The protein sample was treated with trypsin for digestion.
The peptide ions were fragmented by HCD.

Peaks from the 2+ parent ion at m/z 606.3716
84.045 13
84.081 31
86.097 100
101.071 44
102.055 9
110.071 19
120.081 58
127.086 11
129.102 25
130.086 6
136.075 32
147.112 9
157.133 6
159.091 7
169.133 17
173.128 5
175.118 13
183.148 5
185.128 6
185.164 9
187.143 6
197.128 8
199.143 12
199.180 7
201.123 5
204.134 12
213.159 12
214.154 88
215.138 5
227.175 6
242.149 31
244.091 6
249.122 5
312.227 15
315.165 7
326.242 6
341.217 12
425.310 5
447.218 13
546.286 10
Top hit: [Carbamidomethyl]-AIVVLLVNEGK
Match confidence: 0.70
Close rivals: none
Observed mass: 1210.729 Da
What each peak is:
m/z 84.045: Imm-E-H2O
m/z 84.081: Imm-K-NH3
m/z 86.097: Imm-L/I
m/z 101.071: a1
m/z 102.055: Imm-E
m/z 129.102: y1-H2O
m/z 130.086: y1-NH3
m/z 147.112: y1
m/z 185.164: int IV-CO
m/z 199.143: int VV
m/z 199.180: int LL-CO
m/z 204.134: y2
m/z 213.159: int IV
m/z 214.154: a2
m/z 227.175: int LL
m/z 242.149: b2
m/z 244.091: int NE
m/z 312.227: int IVV
m/z 315.165: y3-H2O
m/z 326.242: int VLL
m/z 341.217: b3
m/z 425.310: int IVVL
m/z 447.218: y4
m/z 546.286: y5